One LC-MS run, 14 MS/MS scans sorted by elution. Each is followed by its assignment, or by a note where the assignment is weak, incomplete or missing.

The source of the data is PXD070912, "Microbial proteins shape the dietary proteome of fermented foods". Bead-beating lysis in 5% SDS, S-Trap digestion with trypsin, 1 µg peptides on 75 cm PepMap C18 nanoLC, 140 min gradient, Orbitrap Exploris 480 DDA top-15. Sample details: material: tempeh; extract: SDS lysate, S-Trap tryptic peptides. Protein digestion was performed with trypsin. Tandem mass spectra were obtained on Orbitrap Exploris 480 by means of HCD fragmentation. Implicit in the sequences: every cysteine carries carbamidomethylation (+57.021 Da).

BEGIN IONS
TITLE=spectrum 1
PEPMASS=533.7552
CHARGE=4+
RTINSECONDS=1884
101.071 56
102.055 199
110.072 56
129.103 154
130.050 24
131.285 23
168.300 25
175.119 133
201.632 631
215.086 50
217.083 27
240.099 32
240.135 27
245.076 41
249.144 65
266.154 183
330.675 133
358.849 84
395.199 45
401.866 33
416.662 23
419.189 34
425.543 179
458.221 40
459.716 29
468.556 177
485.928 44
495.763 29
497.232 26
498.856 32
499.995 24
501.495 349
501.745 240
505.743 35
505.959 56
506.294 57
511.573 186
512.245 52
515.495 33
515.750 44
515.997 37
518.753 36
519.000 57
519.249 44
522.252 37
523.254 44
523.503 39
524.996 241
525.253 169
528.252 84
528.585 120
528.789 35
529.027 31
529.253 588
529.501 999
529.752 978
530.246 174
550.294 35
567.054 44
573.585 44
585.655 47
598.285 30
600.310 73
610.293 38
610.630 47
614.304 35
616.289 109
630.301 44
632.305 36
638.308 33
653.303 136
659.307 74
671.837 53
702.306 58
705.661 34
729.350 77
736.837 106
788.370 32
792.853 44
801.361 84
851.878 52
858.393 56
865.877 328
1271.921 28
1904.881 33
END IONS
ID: unidentified

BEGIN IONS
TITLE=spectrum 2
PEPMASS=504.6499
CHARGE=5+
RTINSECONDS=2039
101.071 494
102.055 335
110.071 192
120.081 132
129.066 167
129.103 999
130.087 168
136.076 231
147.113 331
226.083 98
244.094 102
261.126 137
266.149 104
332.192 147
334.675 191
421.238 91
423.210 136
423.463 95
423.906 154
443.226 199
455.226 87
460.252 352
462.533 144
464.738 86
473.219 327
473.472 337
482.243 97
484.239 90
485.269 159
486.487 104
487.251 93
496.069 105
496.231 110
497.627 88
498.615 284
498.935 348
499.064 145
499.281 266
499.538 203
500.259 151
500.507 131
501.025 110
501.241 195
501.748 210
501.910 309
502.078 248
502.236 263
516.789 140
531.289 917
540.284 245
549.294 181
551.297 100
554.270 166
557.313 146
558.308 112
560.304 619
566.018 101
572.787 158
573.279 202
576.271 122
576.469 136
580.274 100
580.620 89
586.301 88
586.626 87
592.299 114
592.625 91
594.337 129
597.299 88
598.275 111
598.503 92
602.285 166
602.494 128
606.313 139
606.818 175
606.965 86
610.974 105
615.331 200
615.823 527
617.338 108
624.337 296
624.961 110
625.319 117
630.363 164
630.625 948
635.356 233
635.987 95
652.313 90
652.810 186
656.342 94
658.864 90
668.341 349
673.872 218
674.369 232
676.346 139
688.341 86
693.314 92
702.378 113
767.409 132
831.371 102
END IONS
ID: TKDHASDGAQKSKEYAGDVAQNAK (90%)
Error: +3.3 ppm
Fragment matches: y1 147.113, y3 332.192, y4 460.252, y5 531.289, y5(2+) 266.149, y6 630.363, b4 482.243, b16(3+) 573.279, b18(3+) 630.625, y1-H2O 129.103, y1-NH3 130.087, y4-NH3 443.226, precursor-NH3(5+) 501.241, internal DGA 244.094, imm(Q) 101.071, imm(E) 102.055, imm(H) 110.071, imm(Y) 136.076

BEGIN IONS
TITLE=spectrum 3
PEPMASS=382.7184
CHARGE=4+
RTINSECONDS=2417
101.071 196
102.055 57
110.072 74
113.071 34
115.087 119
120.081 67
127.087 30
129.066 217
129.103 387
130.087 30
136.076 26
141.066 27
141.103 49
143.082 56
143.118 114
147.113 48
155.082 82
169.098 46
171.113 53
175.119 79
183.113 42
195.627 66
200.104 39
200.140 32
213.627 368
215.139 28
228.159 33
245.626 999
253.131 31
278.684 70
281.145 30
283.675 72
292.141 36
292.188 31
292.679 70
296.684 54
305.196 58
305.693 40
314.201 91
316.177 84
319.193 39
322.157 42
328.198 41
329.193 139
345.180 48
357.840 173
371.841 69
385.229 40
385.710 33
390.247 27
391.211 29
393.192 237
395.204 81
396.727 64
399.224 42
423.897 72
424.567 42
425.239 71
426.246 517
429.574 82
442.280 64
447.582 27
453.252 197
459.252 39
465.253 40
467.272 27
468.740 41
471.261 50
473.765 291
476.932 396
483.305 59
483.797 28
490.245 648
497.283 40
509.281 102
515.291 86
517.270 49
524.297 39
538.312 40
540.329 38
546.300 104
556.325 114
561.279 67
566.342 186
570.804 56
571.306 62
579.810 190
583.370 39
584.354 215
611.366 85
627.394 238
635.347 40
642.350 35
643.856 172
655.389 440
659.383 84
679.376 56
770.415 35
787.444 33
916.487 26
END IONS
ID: VAAKELEQLNREK (99%)
Error: +1.9 ppm
Fragment matches: y1 147.113, y4 546.300, y5 659.383, y6 787.444, y7 916.487, y8(2+) 515.291, y9(2+) 579.810, y10(2+) 643.856, y10(3+) 429.574, y11(2+) 679.376, y11(3+) 453.252, y12(3+) 476.932, b2 171.113, y1-H2O 129.103, y1-NH3 130.087, y6-NH3 770.415, y6-NH3(2+) 385.710, y9-H2O(2+) 570.804, y10-NH3(2+) 635.347, a2 143.118, imm(Q) 101.071, imm(E) 102.055, y9-H2O(2+) M+1 571.306
Another precursor seems to contribute: GGLRVTAPAM(ox)R/3 at m/z 382.21, with y1 175.119, y2 322.157, y3 393.192, b5 483.305, y4 490.245, y5 561.279, b6 584.354, b7 655.389

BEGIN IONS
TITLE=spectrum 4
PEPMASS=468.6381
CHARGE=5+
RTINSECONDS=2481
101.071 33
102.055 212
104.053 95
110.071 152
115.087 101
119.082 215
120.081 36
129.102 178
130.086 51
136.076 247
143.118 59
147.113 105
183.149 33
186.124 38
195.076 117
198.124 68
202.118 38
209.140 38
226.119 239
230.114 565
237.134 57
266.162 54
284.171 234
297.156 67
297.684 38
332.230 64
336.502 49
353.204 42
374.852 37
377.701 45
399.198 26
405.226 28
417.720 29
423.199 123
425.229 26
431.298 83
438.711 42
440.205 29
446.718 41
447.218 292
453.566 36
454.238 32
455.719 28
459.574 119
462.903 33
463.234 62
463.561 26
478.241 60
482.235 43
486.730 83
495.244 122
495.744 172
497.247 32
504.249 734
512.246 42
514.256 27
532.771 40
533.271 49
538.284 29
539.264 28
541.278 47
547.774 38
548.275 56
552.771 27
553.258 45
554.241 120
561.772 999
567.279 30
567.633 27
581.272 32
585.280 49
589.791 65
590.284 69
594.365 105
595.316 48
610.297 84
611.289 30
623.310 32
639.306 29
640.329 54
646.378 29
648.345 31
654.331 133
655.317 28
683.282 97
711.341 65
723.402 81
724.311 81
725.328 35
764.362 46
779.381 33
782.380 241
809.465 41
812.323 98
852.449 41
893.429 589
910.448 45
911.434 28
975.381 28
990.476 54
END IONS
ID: TQPGKEHVMNPLPQATNPDHK (99%)
Error: +2.3 ppm
Fragment matches: y1 147.113, y2 284.171, y3 399.198, y5 610.297, y6 711.341, y7 782.380, y8 910.448, y8(2+) 455.719, y9(2+) 504.249, y9(3+) 336.502, b2 230.114, b10(2+) 561.772, b10(3+) 374.852, y1-H2O 129.102, y1-NH3 130.086, y2-H2O 266.162, y4-H2O 478.241, y7-H2O 764.362, y8-H2O(2+) 446.718, y8-NH3(2+) 447.218, y9-H2O(2+) 495.244, b6-H2O 623.310, b9-H2O 990.476, b9-H2O(2+) 495.744, b10-H2O(2+) 552.771, b10-NH3(2+) 553.258, a2 202.118, internal GK 186.124, internal QP-CO 198.124, internal QP 226.119, internal PQA 297.156, internal PQATN 512.246, internal PGKEHV 648.345, imm(Q) 101.071, imm(E) 102.055, imm(M) 104.053, imm(H) 110.071
Another precursor seems to contribute: HVADMEEYVGKK/3 at m/z 469.23, with b2 237.134, y3 332.230, b4 423.199, y4 431.298, b5 554.241, y5 594.365, b6 683.282, y6 723.402, b7 812.323, y7 852.449

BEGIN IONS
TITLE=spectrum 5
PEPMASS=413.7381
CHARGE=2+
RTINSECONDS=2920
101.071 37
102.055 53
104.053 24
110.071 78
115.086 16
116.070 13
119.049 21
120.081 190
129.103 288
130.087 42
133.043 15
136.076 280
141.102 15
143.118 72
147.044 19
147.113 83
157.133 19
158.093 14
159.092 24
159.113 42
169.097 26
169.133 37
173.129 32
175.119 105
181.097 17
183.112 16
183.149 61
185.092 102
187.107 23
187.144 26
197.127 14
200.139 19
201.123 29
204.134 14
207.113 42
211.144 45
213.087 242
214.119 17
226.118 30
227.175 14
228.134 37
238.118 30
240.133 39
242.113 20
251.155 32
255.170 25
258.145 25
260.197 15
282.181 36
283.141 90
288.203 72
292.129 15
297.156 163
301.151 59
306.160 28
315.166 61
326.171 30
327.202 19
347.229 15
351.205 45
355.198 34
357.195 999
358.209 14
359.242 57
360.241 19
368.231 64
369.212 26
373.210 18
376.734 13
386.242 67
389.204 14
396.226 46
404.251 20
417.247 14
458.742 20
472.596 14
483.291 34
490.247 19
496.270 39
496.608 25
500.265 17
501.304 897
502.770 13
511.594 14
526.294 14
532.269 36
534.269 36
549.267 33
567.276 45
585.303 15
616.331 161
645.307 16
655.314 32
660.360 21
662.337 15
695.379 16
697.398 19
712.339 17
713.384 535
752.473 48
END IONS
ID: IPDPGSLK (95%)
Error: +2.5 ppm
Fragment matches: y1 147.113, y2 260.197, y3 347.229, y4 404.251, y5 501.304, y5(2+) 251.155, y6 616.331, y7 713.384, y7(2+) 357.195, b2 211.144, b3 326.171, b6 567.276, y1-H2O 129.103, y1-NH3 130.087, y4-H2O 386.242, y5-H2O 483.291, y7-H2O 695.379, b6-H2O 549.267, a2 183.149, internal SL-CO 173.129, internal SL-H2O 183.112, internal PD-CO 185.092, internal SL 201.123, internal PD 213.087, internal GSL-H2O 240.133, internal PGS 242.113, internal GSL 258.145, internal PGSL 355.198

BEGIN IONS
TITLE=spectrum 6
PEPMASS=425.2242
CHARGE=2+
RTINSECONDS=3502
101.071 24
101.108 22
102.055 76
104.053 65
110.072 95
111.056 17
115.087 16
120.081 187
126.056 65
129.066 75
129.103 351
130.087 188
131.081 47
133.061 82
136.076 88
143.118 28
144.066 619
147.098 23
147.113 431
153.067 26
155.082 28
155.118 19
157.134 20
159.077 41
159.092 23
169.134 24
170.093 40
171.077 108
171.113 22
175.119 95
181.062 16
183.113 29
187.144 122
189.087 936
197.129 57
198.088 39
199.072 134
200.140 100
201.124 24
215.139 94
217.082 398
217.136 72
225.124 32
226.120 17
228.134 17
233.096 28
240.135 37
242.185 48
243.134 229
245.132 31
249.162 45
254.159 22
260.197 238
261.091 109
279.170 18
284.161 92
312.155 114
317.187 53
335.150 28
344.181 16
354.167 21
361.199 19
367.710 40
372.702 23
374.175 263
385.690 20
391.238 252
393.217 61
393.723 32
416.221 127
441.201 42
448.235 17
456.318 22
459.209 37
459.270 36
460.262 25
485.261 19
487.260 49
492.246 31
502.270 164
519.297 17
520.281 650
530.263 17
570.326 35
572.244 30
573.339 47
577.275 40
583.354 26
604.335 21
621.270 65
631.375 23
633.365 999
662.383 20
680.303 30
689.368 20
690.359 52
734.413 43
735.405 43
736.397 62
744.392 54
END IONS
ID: DTLEMIK (95%)
Error: +2.9 ppm
Fragment matches: y1 147.113, y2 260.197, y3 391.238, y4 520.281, y5 633.365, y5(2+) 317.187, y6 734.413, y6(2+) 367.710, b2 217.082, b4 459.209, y1-H2O 129.103, y1-NH3 130.087, y2-H2O 242.185, y4-H2O 502.270, b2-H2O 199.072, b3-H2O 312.155, b4-H2O 441.201, b5-H2O 572.244, a2 189.087, precursor-H2O(2+) 416.221, internal TL-CO 187.144, internal TL-H2O 197.129, internal TL 215.139, internal MI-CO 217.136, internal LE-H2O 225.124, internal EM-CO 233.096, internal LE 243.134, internal MI 245.132, internal EM 261.091, internal TLE 344.181, internal LEM 374.175, internal LEMI 487.260, imm(K) 101.108, imm(E) 102.055, imm(M) 104.053

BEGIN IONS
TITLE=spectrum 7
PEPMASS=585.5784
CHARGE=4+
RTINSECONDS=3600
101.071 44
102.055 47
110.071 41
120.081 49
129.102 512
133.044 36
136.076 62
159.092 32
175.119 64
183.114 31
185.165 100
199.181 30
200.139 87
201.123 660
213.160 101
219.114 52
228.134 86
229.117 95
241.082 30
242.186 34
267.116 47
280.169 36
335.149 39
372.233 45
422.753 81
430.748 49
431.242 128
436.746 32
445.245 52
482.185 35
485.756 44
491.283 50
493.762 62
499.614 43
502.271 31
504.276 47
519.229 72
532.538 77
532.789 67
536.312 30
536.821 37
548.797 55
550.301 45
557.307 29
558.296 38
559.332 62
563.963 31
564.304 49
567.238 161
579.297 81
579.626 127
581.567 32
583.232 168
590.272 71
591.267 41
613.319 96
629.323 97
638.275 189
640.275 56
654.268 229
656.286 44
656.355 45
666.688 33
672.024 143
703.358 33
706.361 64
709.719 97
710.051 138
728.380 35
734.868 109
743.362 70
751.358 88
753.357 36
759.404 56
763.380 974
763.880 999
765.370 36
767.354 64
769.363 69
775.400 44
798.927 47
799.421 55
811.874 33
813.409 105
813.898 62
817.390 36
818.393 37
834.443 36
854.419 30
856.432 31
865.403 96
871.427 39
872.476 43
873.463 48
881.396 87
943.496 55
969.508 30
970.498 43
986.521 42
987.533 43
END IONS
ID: LVIKMEESRPGAVADALKAANR (90%)
Error: +2.3 ppm
Fragment matches: y1 175.119, y4 431.242, y5 559.332, y5(2+) 280.169, y7(2+) 372.233, y15(3+) 499.614, y18(3+) 629.323, y19(3+) 672.024, y20(3+) 709.719, y20(4+) 532.538, y21(4+) 557.307, b2 213.160, b12(2+) 656.355, b15(2+) 798.927, b16(2+) 834.443, a2 185.165, imm(E) 102.055, y20(4+) M+1 532.789, y20(3+) M+1 710.051
Another precursor seems to contribute: KMEKELINLATM(ox)CR/3 at m/z 584.97, with y2 335.149, y3 482.185, y4 583.232, y5 654.268, b6 759.404, y6 767.354, y7 881.396

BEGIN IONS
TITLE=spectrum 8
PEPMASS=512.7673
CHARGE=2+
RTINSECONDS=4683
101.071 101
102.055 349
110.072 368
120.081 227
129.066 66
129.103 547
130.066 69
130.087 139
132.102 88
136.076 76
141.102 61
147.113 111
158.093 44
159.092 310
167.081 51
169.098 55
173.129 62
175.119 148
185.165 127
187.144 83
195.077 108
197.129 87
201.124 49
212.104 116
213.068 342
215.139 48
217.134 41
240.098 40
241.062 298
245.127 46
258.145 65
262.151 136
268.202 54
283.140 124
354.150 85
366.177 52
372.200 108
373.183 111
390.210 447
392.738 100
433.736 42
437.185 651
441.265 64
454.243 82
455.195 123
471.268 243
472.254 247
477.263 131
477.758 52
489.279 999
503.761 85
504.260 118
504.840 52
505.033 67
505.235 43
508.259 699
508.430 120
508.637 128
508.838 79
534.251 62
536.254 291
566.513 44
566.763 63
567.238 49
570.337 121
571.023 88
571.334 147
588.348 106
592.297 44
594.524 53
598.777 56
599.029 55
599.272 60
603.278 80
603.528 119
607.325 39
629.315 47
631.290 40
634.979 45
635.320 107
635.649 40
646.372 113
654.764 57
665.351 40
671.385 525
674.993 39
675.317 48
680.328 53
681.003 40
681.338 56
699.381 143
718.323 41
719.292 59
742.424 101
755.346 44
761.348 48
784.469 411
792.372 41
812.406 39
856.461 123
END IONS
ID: KIFMDQSR (65%)
Fragment matches: y1 175.119, y2 262.151, y3 390.210, y4 505.235, b5 635.320, y1-NH3 158.093, y2-NH3 245.127, y3-H2O 372.200, y3-NH3 373.183, a5 607.325, precursor-H2O(2+) 503.761, imm(Q) 101.071, imm(F) 120.081

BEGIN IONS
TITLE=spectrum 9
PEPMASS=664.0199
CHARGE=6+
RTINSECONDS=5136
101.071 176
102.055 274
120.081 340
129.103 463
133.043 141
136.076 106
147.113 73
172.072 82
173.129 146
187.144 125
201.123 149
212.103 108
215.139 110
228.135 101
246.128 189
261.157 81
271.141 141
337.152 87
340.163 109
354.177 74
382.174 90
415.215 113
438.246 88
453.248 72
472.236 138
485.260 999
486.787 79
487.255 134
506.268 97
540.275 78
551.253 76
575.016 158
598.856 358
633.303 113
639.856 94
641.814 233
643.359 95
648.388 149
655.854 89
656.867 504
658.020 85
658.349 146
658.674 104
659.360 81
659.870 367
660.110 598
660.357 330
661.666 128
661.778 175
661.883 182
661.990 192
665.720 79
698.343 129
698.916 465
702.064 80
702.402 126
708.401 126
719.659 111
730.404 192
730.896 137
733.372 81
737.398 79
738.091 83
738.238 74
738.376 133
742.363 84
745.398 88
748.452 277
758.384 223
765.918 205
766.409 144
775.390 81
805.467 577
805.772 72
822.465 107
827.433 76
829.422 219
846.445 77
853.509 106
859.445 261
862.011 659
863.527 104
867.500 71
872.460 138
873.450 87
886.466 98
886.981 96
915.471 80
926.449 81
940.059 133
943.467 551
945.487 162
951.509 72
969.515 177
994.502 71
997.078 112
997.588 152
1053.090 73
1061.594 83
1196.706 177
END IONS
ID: none found
Part of the spectrum fits: FRLPEDANPNQISCTLENGVLNVTVPKVEKKPENK/6 at m/z 663.85, with y1 147.113, y2 261.157, y4 487.255, b5 643.359, b6 758.384, b7 829.422, b8 943.467, y10 1196.706

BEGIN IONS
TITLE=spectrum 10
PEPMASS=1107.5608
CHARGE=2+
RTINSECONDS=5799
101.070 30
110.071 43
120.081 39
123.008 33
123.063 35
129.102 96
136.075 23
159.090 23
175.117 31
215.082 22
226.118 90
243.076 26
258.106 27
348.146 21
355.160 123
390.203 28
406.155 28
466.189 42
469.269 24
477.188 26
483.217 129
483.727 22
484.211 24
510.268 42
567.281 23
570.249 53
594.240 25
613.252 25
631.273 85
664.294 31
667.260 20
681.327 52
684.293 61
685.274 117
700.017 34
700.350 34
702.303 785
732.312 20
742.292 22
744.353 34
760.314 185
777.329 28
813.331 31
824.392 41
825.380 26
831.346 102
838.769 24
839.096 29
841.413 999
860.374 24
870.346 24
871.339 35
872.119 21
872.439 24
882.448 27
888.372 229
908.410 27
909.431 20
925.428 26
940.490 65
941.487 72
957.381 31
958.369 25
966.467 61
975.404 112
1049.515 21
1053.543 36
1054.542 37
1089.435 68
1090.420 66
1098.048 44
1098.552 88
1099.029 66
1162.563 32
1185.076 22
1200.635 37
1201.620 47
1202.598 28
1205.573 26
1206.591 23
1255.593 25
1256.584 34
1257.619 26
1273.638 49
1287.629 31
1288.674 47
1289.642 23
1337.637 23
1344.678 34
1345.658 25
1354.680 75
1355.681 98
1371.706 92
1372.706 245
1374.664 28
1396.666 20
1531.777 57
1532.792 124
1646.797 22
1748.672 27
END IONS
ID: no peptide assigned

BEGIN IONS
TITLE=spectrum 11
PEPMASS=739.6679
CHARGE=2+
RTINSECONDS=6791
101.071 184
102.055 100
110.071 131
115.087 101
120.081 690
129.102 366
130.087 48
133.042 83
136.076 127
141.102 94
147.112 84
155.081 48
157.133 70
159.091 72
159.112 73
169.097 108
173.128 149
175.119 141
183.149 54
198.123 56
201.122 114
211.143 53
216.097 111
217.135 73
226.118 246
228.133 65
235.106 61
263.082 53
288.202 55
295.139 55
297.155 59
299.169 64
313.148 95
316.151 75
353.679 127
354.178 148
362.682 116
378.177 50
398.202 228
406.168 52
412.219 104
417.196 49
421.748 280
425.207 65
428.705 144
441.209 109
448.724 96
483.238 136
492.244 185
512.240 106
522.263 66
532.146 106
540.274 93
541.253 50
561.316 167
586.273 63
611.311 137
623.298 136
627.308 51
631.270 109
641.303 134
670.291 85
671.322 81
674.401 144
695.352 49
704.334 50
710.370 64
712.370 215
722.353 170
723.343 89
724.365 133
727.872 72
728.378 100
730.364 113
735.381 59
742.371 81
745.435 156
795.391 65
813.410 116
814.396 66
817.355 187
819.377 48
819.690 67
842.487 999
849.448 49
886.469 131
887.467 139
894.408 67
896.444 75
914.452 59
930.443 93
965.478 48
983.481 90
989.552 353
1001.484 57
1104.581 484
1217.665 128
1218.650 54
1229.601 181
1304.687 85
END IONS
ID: unidentified

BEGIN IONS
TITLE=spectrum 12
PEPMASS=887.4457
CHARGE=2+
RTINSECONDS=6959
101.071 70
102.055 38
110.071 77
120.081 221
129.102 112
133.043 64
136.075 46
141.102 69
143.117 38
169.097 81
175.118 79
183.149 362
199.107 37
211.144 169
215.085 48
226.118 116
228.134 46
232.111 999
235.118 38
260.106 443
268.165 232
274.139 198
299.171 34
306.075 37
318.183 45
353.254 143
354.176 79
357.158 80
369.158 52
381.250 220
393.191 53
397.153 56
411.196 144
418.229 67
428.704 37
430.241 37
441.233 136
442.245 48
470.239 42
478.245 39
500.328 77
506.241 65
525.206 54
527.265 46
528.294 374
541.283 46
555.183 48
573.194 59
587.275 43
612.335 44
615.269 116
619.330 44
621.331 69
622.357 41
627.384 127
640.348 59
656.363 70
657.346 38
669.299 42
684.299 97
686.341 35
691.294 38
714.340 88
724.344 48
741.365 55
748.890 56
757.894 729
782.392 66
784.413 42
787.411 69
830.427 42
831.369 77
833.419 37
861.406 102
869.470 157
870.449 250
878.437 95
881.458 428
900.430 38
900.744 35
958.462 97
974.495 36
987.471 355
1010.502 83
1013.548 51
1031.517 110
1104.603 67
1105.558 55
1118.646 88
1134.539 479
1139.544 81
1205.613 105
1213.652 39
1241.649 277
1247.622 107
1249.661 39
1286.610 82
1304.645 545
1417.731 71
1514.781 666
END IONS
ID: unassigned

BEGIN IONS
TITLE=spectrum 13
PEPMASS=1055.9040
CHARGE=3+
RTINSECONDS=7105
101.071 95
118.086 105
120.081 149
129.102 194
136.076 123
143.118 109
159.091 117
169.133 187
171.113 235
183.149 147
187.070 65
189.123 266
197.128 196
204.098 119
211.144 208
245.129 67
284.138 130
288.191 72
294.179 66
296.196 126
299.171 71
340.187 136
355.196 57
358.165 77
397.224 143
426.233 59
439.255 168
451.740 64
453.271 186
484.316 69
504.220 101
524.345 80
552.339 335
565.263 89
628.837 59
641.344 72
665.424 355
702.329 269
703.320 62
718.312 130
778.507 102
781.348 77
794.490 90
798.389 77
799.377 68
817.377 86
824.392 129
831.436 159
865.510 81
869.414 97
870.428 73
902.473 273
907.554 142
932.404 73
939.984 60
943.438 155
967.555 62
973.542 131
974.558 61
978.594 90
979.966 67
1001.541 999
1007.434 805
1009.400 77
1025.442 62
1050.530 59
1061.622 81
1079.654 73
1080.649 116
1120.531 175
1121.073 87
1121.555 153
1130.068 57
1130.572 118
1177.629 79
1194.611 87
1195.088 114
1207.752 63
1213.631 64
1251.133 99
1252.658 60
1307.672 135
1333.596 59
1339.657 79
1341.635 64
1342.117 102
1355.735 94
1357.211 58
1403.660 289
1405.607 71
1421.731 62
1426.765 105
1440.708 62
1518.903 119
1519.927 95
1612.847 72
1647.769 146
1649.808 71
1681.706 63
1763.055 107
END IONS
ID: IPIEVLLEATKPTLPFPWLPETDM(ox)KVDG (99%)
Error: +5.8 ppm
Fragment matches: y5 565.263, y7 781.348, y9 1007.434, y9(2+) 504.220, y10 1120.531, y12 1403.660, y12(2+) 702.329, y14 1647.769, y14(2+) 824.392, y17(2+) 979.966, y20(2+) 1130.068, y21(2+) 1194.611, y22(2+) 1251.133, y23(2+) 1307.672, y24(2+) 1357.211, y25(2+) 1421.731, b2 211.144, b4 453.271, b5 552.339, b6 665.424, b7 778.507, b8 907.554, b9 978.594, b10 1079.654, b11 1207.752, b14 1518.903, b16 1763.055, y9-CH4SO 943.438, y12-CH4SO 1339.657, y20-H2O(2+) 1121.073, y20-NH3(2+) 1121.555, b10-H2O 1061.622, a2 183.149, a5 524.345, internal PF 245.129, internal PW 284.138, internal PIE 340.187, internal PWL 397.224, internal PIEV 439.255, internal PFPWL 641.344, internal PETDM(ox)K 718.312, imm(F) 120.081, imm(W) 159.091, y20(2+) M+1 1130.572

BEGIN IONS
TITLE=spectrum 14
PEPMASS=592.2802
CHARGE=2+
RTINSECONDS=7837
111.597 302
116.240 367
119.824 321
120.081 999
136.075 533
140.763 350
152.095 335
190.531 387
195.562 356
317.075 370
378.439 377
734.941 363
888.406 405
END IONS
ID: TPPPGYVCHR (45%)
Fragment matches: y7 888.406, imm(Y) 136.075